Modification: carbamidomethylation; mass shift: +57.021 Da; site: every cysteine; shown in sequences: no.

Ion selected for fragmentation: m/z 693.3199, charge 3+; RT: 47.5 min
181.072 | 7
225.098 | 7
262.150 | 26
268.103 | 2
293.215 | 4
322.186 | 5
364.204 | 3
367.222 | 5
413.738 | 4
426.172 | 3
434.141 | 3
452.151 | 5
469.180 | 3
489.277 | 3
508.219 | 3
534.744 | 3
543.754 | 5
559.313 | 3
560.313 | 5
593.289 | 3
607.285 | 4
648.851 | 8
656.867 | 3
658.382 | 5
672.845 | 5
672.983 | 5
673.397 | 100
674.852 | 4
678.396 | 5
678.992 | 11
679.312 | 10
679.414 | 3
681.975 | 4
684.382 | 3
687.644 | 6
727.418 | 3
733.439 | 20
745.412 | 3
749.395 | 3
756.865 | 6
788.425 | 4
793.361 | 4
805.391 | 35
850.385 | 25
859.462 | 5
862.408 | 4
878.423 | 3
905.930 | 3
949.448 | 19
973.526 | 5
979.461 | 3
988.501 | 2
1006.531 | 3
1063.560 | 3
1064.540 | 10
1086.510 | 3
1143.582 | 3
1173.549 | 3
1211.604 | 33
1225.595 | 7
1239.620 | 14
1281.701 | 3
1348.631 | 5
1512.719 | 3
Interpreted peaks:
262.150 → y2 +SR
508.219 → y4 +MD
607.285 → y5 +V
793.361 → y6 +W
850.385 → y7 +G
949.448 → y8 +V
1086.510 → y9 +H
543.754 → y9^2
1173.549 → y10 +S
1512.719 → y13 +PLE
756.865 → y13^2
805.391 → y14^2 +P
862.408 → y15^2 +N
905.930 → y16^2 +S
181.072 → b1 +[Carbamyl]-H
268.103 → b2 +S
469.180 → b4 +SN
452.151 → b4-NH3
687.644 → precursor-NH3^3
Possible sequences: {"[Carbamyl]-HSSNPPLESHVGWVMDSR": "very strong"}
Observed mass: 2076.938 Da; Stretches of unproven order: P6-E8, M15-D16, S17-R18

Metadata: Sample species: Homo sapiens. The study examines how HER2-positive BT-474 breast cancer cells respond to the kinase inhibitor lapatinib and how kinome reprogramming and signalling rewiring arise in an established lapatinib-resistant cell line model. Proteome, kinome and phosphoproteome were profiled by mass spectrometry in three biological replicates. Sample conditions: strain: BT-474; material: cultured breast cancer cells; extract: full proteome, hydrophilic strong anion exchange fractionation; fraction: 11. Digestion: trypsin. MS2 fragmentation method: HCD.